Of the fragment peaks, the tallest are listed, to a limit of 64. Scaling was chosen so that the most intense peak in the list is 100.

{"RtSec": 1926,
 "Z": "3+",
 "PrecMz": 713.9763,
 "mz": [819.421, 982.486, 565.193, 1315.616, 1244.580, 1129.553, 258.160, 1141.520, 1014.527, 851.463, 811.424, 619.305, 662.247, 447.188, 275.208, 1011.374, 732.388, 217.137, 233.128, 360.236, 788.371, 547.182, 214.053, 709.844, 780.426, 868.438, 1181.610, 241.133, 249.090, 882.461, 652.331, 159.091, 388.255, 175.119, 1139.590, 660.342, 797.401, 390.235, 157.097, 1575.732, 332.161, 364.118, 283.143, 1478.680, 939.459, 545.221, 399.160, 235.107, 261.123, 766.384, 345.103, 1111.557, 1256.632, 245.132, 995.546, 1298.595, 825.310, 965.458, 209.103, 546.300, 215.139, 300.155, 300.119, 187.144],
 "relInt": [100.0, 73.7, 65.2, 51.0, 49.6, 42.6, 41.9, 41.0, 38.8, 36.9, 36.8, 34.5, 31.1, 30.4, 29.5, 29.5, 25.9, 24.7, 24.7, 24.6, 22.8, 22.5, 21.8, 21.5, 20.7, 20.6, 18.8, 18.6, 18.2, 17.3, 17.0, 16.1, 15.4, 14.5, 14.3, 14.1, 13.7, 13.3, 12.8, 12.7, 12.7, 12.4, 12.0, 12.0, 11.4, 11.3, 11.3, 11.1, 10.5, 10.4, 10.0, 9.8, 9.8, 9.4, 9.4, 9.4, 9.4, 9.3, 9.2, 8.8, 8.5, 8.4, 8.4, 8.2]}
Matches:
#1 TM[Oxidation]DSNPYADFYSINDDKK, very high
Calculated monoisotopic mass: 2138.9103 Da | Precursor mass error: -1.5 ppm | Matched intensity: 55% | Protein match: T9SS type A sorting domain-containing protein (Fjoh_3108, A5FF99) | Taxon: Flavobacterium johnsoniae | Peptide ends: one end was not made by the enzyme
Explained peaks: y_7+ at 819.421, y_8+ at 982.486, b_5+ at 565.193, y_11+ at 1315.616, y_10+ at 1244.580, y_9+ at 1129.553, y_5+ at 619.305, b_6+ at 662.247, PYAD internal at 447.188, y_2+ at 275.208, b_9+ at 1011.374, y_6+ at 732.388, PY-CO internal at 233.128, y_13++ at 788.371, b_5-H2O+ at 547.182, b_2+ at 249.090, y_3+ at 390.235, y_13+ at 1575.732, PYA internal at 332.161, b_3+ at 364.118, y_12+ at 1478.680, YA internal at 235.107, PY internal at 261.123, NDD internal at 345.103, y_11-NH3+ at 1298.595, b_7+ at 825.310, y_8-NH3+ at 965.458, b_3-CH4SO+ at 300.119

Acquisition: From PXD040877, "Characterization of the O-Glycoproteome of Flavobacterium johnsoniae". Species sampled: Flavobacterium johnsoniae UW101. The sample: strain: UW101; extract: SDS-PAGE gel bands, trypsin digest. The sample was digested using trypsin. What were the spectra measured on? Orbitrap Fusion Lumos.